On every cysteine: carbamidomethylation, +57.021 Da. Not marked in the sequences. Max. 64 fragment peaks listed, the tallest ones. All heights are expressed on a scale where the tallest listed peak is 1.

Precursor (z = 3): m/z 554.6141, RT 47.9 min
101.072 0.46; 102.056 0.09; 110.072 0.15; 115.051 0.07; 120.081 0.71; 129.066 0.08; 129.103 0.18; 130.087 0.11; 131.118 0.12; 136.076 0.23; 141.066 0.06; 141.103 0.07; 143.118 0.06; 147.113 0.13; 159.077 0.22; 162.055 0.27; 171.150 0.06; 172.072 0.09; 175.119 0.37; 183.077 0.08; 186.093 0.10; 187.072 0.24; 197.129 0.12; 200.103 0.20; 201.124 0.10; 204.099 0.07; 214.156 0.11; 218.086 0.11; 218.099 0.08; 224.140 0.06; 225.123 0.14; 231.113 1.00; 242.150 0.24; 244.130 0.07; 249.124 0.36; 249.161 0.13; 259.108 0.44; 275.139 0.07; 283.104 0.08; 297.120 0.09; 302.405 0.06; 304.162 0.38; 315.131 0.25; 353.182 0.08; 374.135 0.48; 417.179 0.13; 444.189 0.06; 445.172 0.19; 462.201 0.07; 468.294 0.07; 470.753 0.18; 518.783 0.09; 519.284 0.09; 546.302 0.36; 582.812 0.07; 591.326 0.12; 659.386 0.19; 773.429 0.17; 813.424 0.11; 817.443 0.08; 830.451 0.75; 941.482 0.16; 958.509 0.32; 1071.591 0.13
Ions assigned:
ion	m/z
y1 +R	175.119
y2 +E	304.162
y3 +K[+114.0429]	546.302
y4 +L	659.386
y5 +N	773.429
y6 +G	830.451
y7 +Q	958.509
y8 +L	1071.591
y6-NH3	813.424
y7-NH3	941.482
y7-H2O++	470.753
y9-H2O++	591.326
b2-H2O	259.108
b3-H2O	374.135
b4-H2O	445.172
a1	102.056
a2	249.124
DA-CO internal	159.077
GN internal	172.072
DA internal	187.072
AQ internal	200.103
QL-CO internal	214.156
QL internal	242.150
DAQ internal	315.131
FDAQ internal	462.201
immonium Q	101.072
immonium F	120.081
Sequence: EFDAQLQGNLK[+114.0429]ER 0.99
PTMs: a diglycine remnant of ubiquitin on K11
Calculated monoisotopic mass: 1660.8169 Da
Error: +2.1 ppm
Intensity explained: 61%
Backbone bonds with an ion: 8 of 12
Taxon: Homo sapiens
Stretches of unproven order: E1-Q5

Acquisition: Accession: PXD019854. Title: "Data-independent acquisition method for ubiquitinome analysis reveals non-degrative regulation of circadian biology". The sample was sourced from Homo sapiens. Recorded for this sample: strain: U2OS; material: cells; treatment: MG132 (proteasome inhibitor); dose: 10 µM; time: 4 h; medium: DMEM with 10% fetal bovine serum; extract: diGly (K-ε-GG) antibody enrichment; fraction: pool P1. Digestion was done with trypsin. Spectra from Q Exactive, fragmentation method HCD.